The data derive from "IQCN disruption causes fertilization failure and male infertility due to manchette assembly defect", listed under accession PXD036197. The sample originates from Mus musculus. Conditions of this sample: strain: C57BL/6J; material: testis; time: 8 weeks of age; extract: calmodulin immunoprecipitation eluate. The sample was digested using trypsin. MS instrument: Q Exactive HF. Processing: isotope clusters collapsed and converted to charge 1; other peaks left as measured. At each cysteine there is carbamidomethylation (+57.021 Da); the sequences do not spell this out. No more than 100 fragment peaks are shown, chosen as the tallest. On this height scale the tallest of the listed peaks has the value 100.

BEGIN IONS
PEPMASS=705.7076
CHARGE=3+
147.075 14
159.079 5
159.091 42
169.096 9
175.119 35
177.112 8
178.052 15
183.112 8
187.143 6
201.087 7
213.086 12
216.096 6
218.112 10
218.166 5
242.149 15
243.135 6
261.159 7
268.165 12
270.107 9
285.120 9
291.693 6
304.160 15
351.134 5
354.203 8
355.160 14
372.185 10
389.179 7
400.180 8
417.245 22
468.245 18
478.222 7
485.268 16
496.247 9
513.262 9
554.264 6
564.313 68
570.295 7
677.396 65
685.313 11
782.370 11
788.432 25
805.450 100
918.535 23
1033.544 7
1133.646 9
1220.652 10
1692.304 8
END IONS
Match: LGDNLGPDLSNTLQIFLER
Probability correct: 99%
Mods: none
Formula: C93H151N25O31
Theoretical neutral mass: 2114.1008 Da
Error: +0.1 ppm
Intensity explained: 68%
Backbone bonds with an ion: 13 of 18
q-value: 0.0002
Precursor neutral mass: 2114.101 Da
Specificity: one end was not made by the enzyme
Interpreted peaks:
y1 175.119
PD internal 213.086
NT internal 216.096
LQ internal 242.149
LE internal 243.135
IF internal 261.159
LGP internal 268.165
GPD internal 270.107
y2 304.160
a4 372.185
b4 400.180
y3 417.245
a5 485.268
b5-NH3 496.247
b5 513.262
y4 564.313
b6 570.295
y5 677.396
b8 782.370
y6-NH3 788.432
y6 805.450
y7 918.535
y9 1133.646
y10 1220.652